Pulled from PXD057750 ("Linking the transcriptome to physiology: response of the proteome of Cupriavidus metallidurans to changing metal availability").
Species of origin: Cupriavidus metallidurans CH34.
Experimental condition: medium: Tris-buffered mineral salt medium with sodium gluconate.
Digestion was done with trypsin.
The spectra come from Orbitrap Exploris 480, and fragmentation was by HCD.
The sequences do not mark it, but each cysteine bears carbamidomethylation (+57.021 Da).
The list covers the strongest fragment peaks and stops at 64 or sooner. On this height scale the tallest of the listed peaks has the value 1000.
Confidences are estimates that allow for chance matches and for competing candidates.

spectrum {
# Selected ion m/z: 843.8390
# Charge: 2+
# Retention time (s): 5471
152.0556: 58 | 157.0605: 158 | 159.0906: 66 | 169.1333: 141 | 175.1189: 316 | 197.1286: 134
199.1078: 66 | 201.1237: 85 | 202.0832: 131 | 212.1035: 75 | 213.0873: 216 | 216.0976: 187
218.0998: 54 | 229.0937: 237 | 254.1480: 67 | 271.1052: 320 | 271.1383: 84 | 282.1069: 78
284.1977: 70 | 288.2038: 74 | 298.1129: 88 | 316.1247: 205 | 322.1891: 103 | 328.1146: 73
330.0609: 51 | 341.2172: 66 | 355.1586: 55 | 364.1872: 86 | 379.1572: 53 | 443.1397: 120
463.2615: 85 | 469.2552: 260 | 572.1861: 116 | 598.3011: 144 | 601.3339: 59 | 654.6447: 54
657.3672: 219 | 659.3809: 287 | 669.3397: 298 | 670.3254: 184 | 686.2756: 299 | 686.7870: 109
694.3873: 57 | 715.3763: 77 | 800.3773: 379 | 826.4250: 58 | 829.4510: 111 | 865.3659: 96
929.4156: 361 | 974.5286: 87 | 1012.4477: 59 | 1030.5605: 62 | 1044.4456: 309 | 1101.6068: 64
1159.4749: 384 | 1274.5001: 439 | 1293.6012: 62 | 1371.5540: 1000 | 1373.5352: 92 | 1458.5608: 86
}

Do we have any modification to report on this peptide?
None to report.

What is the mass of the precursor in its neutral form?
By the relation M = (m/z − 1.00728) × 2, M is 1685.663 Da.

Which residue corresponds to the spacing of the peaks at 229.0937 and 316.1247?
Difference 87.0310, in line with serine (S) (residue mass 87.0320).

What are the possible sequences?
GGNSPDDDEMAEFFR
Posterior probability: 0.99

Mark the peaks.
y1 +R at 175.1189, y2 +F at 322.1891, y3 +F at 469.2552, y4 +E at 598.3011, y5 +A at 669.3397, y6 +M at 800.3773, y7 +E at 929.4156, y8 +D at 1044.4456, y9 +D at 1159.4749, y10 +D at 1274.5001, y11 +P at 1371.5540, y11 2+ at 686.2756, b3 +GGN at 229.0937, b4 +S at 316.1247, b4-H2O at 298.1129, NS internal at 202.0832, PD internal at 213.0873, PDD internal at 328.1146, PDDD internal at 443.1397, PDDDE internal at 572.1861

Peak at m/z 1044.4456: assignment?
The peak at m/z 1044.4456 comes from y8, that is, the last 8 residues (DEMAEFFR), charge 1+.

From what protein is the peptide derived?
Probable periplasmic serine endoprotease DegP-like (mucD, Q1LKM7), residues 66 to 80.